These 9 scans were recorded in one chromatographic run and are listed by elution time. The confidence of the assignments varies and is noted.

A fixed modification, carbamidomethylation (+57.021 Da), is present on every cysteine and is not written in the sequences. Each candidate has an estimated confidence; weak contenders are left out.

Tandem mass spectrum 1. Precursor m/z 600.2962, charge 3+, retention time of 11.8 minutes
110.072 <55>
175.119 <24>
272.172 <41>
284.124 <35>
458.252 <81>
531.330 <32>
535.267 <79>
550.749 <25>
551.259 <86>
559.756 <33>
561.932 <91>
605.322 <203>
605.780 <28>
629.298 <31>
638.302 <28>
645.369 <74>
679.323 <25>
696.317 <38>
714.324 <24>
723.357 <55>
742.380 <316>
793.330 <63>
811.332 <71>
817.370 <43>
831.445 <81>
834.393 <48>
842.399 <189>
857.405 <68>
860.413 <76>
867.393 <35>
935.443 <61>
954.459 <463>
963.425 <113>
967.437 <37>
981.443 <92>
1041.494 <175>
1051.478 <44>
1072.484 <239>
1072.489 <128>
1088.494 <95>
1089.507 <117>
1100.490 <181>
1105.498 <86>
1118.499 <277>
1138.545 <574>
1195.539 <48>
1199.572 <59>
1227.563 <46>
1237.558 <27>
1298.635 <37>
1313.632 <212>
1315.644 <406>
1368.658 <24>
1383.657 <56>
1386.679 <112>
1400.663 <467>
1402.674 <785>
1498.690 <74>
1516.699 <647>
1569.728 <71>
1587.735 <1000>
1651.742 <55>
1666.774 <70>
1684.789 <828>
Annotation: -
Likeliest peptide: no confident match

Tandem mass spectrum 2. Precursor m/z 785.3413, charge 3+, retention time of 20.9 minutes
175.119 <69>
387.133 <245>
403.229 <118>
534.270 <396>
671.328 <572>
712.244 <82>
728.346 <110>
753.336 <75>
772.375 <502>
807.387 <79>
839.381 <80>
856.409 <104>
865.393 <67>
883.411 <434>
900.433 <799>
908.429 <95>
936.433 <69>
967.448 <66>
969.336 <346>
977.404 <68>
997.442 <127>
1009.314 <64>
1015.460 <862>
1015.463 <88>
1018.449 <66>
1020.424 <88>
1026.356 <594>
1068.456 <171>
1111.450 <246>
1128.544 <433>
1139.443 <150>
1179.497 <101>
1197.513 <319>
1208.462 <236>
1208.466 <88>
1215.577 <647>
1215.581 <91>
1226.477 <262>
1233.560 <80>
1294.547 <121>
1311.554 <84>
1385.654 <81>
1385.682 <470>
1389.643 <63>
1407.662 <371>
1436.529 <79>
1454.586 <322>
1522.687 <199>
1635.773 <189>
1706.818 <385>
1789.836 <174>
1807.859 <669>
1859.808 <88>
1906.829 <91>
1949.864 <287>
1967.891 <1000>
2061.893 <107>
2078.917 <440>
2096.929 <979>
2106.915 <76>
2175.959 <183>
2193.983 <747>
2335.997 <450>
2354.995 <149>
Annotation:
mz,ion
1967.891,y17+
2096.929,y18+
900.433,y7+
2193.983,y19+
1807.859,y16+
1215.577,y10+
1026.356,b9+
671.328,y5+
772.375,y6+
1385.682,y12+
2078.917,y18-H2O+
883.411,y7-NH3+
1128.544,y9+
534.270,y4+
1706.818,y15+
969.336,b8+
1454.586,b13+
1949.864,y17-H2O+
1226.477,b11+
1111.450,a10+
387.133,b3+
1522.687,y13+
1635.773,y14+
2175.959,y19-H2O+
1789.836,y16-H2O+
1139.443,b10+
997.442,y8-H2O+
403.229,y3+
1208.466,b11-H2O+
1015.463,y8+
753.336,y13-NH3++
175.119,y1+
Likeliest peptide: CPECTAIDGLSLDQTHMVER and a sodium ion in place of a proton (+21.982 Da), position not fixed by the fragments
Estimated confidence: probable
Other contenders: n/a

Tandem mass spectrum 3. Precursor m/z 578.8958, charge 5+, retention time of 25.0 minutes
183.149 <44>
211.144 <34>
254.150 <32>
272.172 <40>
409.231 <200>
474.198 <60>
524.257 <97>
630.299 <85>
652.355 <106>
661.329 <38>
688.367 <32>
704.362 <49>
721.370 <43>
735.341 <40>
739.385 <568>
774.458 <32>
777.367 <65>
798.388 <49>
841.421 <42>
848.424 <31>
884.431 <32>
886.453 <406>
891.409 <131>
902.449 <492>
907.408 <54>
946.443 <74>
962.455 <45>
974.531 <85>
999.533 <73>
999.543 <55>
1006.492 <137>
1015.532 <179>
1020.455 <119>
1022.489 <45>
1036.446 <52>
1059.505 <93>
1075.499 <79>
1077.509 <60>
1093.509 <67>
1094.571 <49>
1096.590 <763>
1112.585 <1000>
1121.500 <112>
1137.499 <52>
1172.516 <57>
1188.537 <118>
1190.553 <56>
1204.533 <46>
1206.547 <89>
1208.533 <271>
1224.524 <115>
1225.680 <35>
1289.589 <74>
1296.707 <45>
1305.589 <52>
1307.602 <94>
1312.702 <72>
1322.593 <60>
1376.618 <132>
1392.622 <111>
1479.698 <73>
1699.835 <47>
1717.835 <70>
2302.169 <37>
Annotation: -
Likeliest peptide: unidentified

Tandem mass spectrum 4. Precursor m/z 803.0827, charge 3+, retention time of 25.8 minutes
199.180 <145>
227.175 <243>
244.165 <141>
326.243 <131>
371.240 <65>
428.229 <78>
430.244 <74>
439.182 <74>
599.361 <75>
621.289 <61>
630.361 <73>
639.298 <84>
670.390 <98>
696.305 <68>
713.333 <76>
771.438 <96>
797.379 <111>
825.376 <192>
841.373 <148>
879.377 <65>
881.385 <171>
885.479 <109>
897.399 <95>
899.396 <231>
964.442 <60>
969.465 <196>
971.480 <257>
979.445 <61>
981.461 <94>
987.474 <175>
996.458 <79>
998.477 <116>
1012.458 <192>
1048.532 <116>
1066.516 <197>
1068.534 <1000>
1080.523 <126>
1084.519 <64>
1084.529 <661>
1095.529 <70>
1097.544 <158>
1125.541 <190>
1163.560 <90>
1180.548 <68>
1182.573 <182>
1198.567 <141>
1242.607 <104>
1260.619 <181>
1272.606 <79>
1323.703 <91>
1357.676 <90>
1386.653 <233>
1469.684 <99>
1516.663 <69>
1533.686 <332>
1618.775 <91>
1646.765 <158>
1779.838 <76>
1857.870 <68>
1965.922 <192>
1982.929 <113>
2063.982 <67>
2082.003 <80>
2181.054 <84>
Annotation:
mz,ion
1084.529,y9+
227.175,b2+
1066.516,y9-H2O+
969.465,y8-H2O+
1965.922,y16-NH3+
987.474,y8+
199.180,a2+
244.165,y2+
1198.567,y10+
326.243,b3+
1982.929,y16+
1323.703,b11+
2181.054,y18+
2082.003,y17+
1779.838,y15-NH3+
430.244,y3+
630.361,y5+
2063.982,y17-H2O+
Likeliest peptide: LLVVWNNQNKNPP(ox)EDSLWPK
Estimated confidence: unlikely
Other contenders: LLVVWNNQNKNP(ox)PEDSLWPK (unlikely)
The fragments leave the site open.

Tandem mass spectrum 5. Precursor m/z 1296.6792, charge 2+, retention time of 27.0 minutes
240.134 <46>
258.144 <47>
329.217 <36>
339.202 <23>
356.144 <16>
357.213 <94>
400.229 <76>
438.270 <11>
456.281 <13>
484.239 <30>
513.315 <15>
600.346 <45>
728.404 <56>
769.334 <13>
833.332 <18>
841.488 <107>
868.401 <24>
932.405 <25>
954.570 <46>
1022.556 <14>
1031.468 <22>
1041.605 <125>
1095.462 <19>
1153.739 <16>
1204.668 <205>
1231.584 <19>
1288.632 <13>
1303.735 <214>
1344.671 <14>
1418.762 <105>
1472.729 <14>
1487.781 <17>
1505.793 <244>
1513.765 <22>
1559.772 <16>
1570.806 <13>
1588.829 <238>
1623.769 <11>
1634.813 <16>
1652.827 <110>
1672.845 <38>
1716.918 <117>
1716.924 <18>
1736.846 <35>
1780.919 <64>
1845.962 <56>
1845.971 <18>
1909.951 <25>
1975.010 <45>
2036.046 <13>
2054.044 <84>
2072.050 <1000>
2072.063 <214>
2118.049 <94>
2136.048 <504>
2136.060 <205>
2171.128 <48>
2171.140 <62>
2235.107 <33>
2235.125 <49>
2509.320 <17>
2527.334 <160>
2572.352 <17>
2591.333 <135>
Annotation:
mz,ion
1505.793,y13+
1588.829,y14-CH4SO+
1303.735,y11+
2072.063,y18-CH4SO+
2136.060,y18+
1204.668,y10+
2591.333,precursor+
1041.605,y9+
1652.827,y14+
841.488,y7+
1418.762,y12+
357.213,b4+
2118.049,y18-H2O+
400.229,y3+
1780.919,y15+
728.404,y6+
2235.125,y19+
2171.128,y19-CH4SO+
258.144,b3+
240.134,b3-H2O+
954.570,y8+
600.346,y5+
1975.010,y17-CH4SO+
329.217,a4+
484.239,int PEEK
1909.951,y16+
339.202,b4-H2O+
1716.924,y15-CH4SO+
1845.971,y16-CH4SO+
1487.781,y13-H2O+
356.144,int PEE
1634.813,y14-H2O+
513.315,y4+
1022.556,b10-CH4SO+
456.281,b5+
438.270,b5-H2O+
Likeliest peptide: ASVVVPEEKM(ox)SDVYSILQSIPQR isolated at M+1
Estimated confidence: confident
Other contenders: n/a
Bond coverage: 17 of 22

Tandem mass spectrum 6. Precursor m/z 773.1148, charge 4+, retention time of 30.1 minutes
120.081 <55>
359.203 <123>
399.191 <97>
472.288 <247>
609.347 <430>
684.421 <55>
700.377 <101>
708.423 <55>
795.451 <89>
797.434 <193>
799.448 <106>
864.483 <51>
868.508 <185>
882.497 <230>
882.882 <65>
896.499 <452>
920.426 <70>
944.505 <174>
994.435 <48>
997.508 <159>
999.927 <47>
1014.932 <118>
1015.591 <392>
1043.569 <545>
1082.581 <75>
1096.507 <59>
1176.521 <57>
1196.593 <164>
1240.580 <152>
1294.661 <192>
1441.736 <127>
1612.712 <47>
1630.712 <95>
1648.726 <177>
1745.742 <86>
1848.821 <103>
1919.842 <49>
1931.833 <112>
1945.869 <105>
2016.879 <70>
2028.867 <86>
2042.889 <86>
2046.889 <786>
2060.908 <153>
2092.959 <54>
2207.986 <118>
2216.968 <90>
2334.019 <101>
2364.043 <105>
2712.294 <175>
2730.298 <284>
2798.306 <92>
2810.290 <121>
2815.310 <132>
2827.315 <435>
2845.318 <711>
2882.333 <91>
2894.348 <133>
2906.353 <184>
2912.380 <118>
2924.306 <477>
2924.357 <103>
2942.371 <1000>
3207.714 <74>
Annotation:
mz,ion
2942.371,y25+
2046.889,y17+
2845.318,y24+
1043.569,b9+
2827.315,y24-H2O+
609.347,y5+
2730.298,y23+
472.288,y4+
797.434,b7+
1648.726,y14+
2712.294,y23-H2O+
944.505,b8+
997.508,y9+
1240.580,y11+
1441.736,b12+
359.203,y3+
1014.932,y17-H2O++
2207.986,b18+
1931.833,y16-H2O+
2364.043,b20-H2O+
1945.869,b16-H2O+
2924.357,y25-H2O+
700.377,b6+
1630.712,y14-H2O+
795.451,y7+
2028.867,y17-H2O+
1745.742,y15-H2O+
708.423,y6+
120.081,immonium F
2092.959,b17+
864.483,y8-H2O+
Likeliest peptide: FPDALRPFVPWDQLENEDSSVHISPR with a calcium ion in place of two protons (+37.947 Da) (unlocalised)
Estimated confidence: probable
Other contenders: n/a

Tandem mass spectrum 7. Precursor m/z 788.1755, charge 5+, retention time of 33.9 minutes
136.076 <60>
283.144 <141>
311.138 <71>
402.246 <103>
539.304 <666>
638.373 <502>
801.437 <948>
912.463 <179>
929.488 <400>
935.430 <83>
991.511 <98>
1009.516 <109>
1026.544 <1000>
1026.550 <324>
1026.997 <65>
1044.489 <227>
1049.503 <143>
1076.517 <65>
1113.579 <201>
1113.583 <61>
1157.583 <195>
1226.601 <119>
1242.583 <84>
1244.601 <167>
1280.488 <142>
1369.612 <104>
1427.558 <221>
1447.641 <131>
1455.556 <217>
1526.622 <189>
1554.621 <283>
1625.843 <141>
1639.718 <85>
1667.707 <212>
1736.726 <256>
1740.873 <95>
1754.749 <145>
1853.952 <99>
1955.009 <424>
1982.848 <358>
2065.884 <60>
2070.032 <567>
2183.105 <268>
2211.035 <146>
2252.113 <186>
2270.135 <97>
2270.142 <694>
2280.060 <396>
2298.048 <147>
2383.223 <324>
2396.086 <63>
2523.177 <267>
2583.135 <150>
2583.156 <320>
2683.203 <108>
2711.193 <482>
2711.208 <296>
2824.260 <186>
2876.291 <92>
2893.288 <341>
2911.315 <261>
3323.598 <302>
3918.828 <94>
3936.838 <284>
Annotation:
mz,ion
801.437,y6+
2270.142,y19+
539.304,y4+
2070.032,y17+
638.373,y5+
2711.193,b23+
1955.009,y16+
929.488,y7+
1982.848,b17+
2893.288,b25-H2O+
1026.550,y8+
2383.223,y20+
3936.838,precursor+
1554.621,b13+
2183.105,y18+
2911.315,b25+
1736.726,b15-H2O+
1427.558,a12+
1455.556,b12+
1667.707,b14+
1113.579,y9+
1526.622,a13+
2824.260,b24+
912.463,y7-NH3+
2583.135,b22+
1754.749,b15+
1625.843,y13+
283.144,a2+
1447.641,b25-NH3++
1009.516,y8-NH3+
2683.203,a23+
402.246,y3+
1853.952,y15+
1740.873,y14+
1639.718,a14+
311.138,b2+
2065.884,b18-H2O+
136.076,immonium Y
Likeliest peptide: FYTSDPSQACLFVLSLDTLDRDQLSPQYVHNLR and a calcium ion in place of two protons (+37.947 Da), position not fixed by the fragments
Estimated confidence: probable
Other contenders: n/a

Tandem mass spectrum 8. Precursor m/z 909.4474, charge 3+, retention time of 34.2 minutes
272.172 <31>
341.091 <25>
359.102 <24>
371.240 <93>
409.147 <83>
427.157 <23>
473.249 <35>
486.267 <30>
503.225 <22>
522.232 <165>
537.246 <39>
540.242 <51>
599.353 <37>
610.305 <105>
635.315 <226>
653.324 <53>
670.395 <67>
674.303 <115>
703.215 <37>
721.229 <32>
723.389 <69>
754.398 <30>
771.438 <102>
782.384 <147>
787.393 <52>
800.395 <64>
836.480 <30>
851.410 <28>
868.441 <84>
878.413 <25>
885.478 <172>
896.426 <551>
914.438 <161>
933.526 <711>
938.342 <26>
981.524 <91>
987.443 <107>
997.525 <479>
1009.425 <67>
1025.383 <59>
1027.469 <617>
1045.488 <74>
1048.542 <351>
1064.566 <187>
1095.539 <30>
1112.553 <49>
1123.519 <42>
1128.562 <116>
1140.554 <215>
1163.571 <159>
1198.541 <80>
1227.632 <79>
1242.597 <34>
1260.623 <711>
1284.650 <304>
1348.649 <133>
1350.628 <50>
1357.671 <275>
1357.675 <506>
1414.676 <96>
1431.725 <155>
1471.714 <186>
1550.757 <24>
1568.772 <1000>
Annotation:
mz,ion
1568.772,y15+
1260.623,y11+
1027.469,b9-H2O+
896.426,b8-H2O+
1357.675,y12+
1048.542,y9+
635.315,b6-NH3+
1140.554,b10-H2O+
1471.714,y14+
885.478,y8+
522.232,b5-NH3+
914.438,b8+
1163.571,y10+
782.384,b15++
771.438,y7+
371.240,y3+
409.147,b4-NH3+
670.395,y6+
599.353,y5+
272.172,y2+
486.267,y4+
1550.757,y15-H2O+
Likeliest peptide: GTNH(ox)LLFN(deam)MLPGGPPDYNTALDVPR
Estimated confidence: confident
Other contenders: n/a
Bond coverage: 14 of 24

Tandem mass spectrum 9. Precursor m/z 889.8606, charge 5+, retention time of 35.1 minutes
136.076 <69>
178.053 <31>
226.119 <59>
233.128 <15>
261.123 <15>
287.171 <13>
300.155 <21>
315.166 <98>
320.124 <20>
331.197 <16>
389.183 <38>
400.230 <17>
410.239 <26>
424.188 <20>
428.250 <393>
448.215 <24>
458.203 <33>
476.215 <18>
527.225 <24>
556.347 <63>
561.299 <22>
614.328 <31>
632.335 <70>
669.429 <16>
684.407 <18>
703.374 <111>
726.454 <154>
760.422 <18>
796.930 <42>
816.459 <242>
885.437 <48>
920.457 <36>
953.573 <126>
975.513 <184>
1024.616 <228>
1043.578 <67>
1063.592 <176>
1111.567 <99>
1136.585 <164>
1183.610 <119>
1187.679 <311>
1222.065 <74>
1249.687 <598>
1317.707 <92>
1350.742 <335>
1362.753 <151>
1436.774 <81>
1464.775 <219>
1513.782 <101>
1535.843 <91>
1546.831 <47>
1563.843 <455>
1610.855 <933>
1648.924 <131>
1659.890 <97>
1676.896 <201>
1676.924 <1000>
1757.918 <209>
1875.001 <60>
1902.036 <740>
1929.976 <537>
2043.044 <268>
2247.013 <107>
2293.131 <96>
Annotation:
mz,ion
1676.924,b15+
1610.855,y14+
1902.036,b17+
1929.976,y17+
1563.843,b14+
428.250,b4+
1350.742,y12+
1187.679,y11+
2043.044,y18+
1024.616,y10+
1464.775,b13+
1757.918,y15+
975.513,b8-H2O+
726.454,y7+
1648.924,a15+
953.573,y9+
1111.567,b20-NH3++
315.166,b3+
1659.890,b15-NH3+
2293.131,y20+
1317.707,b12+
1535.843,a14+
1436.774,a13+
136.076,immonium Y
556.347,y5+
226.119,int PQ
796.930,y14-H2O++
389.183,int PQY
614.328,b5+
410.239,b4-H2O+
320.124,int GDF
424.188,int PYY
476.215,int PQYS
669.429,y6+
331.197,y3+
261.123,int PY
233.128,int PY-CO
287.171,a3+
Likeliest peptide: NSLIWNKHPGGLFVLPQYSSYLGDFPYYYANLGLKPPSK isolated at M+1
Estimated confidence: probable
Other contenders: n/a
Bond coverage: 21 of 38

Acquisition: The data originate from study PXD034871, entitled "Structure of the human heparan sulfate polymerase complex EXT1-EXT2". Sample source (organism): Homo sapiens. Quality control of a purified recombinant human EXT1-EXT2 heparan sulfate polymerase complex, secreted from FreeStyle 293-F cells, before cryo-EM structure determination. A single proteomic run of the purified protein was made to confirm its composition. Conditions of this sample: strain: FreeStyle 293-F; material: purified recombinant protein complex (EXT1-EXT2); genotype: co-expression of N-terminally truncated EXT1 and EXT2 (His-tagged, secreted); extract: in-gel trypsin digest. Enzymatic digestion was performed using trypsin. Analysis was carried out on Q Exactive.